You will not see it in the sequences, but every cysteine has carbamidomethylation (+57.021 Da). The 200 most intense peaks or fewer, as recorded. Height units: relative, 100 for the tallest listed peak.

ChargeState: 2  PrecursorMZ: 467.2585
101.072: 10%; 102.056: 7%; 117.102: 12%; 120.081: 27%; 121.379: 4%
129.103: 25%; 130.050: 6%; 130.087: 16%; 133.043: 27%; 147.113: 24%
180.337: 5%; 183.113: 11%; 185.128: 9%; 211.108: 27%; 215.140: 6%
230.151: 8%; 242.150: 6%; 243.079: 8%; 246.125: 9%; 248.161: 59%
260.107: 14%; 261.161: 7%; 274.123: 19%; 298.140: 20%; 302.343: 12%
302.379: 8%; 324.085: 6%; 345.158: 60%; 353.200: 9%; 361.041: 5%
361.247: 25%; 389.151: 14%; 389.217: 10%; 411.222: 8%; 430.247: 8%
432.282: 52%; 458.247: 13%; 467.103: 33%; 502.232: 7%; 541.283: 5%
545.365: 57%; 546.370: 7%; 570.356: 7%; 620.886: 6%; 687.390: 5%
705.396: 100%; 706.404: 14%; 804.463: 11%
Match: (+42.01)-SVCLAITK
Match probability: 0.99
PTMs: acetylation on the N-terminus
Formula: C40H72N10O13S
Calculated monoisotopic mass: 932.5001 Da
Precursor error: +2.5 ppm
Matched intensity: 75%
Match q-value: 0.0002
From protein: Autophagy-related protein 33 (ATG33, Q06485)
Neutral mass: 932.502 Da
Stretches of unproven order: none
Identified fragments:
705.40: y6
345.16: internal-CLA
248.16: y2
545.37: y5
432.28: y4
211.11: b2-H2O
133.04: imm. C(cam)
361.25: y3
129.10: y1-H2O
147.11: y1
274.12: internal-CL
130.09: y1-NH3
260.11: internal-VC
706.40: y6 isotope
389.15: b3
458.25: prec-H2O 2+
804.46: y7
246.13: internal-CL-CO
185.13: internal-LA
353.20: y6 2+
230.15: y2-H2O
546.37: y5 isotope
502.23: b4
102.06: a1
130.05: b1
215.14: internal-IT
687.39: y6-H2O

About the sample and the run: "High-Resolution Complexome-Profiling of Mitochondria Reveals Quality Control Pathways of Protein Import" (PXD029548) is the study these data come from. The biological material was derived from Saccharomyces cerevisiae. Experimental condition: material: isolated mitochondria; extract: digitonin-solubilised protein complexes, blue native gel slice; fraction: gel slice 113. Peptides were generated by digestion with trypsin. The data come from Orbitrap Exploris 480.